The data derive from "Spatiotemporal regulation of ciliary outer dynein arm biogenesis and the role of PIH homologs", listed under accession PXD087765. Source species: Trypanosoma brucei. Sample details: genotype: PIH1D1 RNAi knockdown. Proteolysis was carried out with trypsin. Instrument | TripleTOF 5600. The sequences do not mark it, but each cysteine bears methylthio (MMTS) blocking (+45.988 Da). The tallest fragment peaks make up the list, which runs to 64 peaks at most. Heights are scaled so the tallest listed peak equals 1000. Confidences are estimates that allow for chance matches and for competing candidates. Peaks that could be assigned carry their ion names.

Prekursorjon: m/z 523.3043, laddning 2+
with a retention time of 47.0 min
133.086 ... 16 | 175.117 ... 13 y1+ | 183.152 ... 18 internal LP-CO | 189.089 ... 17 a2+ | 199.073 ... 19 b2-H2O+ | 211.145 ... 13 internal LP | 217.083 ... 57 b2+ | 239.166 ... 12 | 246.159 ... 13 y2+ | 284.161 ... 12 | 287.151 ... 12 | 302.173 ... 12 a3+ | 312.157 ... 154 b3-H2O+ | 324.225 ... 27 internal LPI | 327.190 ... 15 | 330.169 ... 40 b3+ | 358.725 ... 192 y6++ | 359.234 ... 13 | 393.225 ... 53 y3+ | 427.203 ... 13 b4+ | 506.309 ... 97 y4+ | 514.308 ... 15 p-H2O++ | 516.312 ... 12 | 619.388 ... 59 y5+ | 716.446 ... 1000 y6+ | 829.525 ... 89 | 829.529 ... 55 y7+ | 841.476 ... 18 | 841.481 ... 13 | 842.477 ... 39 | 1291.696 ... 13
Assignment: DTLPILFAR - 99%
PTMs: none
Monoisotopic mass: 1044.5968 Da
Mass error: -2.6 ppm
Backbone bonds with an ion: 7 of 8
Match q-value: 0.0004
Precursor neutral mass: 1044.594 Da